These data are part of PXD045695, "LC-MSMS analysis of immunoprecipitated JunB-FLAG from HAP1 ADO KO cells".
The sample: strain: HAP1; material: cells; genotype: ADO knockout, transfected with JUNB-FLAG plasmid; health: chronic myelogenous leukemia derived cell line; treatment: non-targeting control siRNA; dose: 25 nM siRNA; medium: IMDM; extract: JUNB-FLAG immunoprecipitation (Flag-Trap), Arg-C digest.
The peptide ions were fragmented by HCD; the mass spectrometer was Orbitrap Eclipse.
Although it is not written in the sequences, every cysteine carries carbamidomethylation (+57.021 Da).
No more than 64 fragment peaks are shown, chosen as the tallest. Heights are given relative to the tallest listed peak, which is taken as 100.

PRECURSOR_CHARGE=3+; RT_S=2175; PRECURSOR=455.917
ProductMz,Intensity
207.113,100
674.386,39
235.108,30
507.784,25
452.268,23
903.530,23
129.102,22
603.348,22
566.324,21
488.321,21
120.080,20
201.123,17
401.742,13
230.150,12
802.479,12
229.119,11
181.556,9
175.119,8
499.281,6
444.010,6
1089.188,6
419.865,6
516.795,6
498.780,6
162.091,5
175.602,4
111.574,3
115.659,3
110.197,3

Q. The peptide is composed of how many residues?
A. It contains 12 residues.

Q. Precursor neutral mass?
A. Take the m/z, subtract 1.00728, multiply what remains by 3, and you get 1364.729 Da.

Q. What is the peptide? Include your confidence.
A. SFVETKADSIIR
Certainty: very high, 99%
Not ruled out: -

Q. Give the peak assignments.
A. 120.080 = immonium F, 175.119 = y1, 201.123 = int SI, 207.113 = a2, 229.119 = int VE, 230.150 = int TK, 235.108 = b2, 401.742 = y7^2+, 452.268 = y8^2+, 488.321 = y4, 507.784 = y9-H2O^2+, 516.795 = y9^2+, 566.324 = y10^2+, 603.348 = y5, 674.386 = y6, 802.479 = y7, 903.530 = y8